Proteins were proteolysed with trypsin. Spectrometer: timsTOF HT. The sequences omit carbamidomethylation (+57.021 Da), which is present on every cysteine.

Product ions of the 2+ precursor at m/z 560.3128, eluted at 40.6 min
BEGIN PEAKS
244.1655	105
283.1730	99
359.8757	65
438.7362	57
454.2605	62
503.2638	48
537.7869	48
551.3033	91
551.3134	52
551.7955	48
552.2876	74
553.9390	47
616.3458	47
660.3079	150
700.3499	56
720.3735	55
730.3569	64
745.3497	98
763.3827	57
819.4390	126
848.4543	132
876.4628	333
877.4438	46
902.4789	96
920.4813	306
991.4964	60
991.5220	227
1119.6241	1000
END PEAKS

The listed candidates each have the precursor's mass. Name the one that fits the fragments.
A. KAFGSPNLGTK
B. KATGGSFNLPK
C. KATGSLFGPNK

B

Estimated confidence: 99%
Marked peaks: 244.1655 -> y2+ | 819.4390 -> y8+ | 920.4813 -> y9+ | 991.5220 -> y10+ | 763.3827 -> b8+ | 876.4628 -> b9+ | 438.7362 -> b9++ | 454.2605 -> y4-NH3+ | 902.4789 -> y9-H2O+ | 283.1730 -> b3-H2O+ | 745.3497 -> b8-H2O+ | 551.3033 -> precursor-H2O++ | 551.7955 -> precursor-NH3++ | 1119.6241 -> precursor+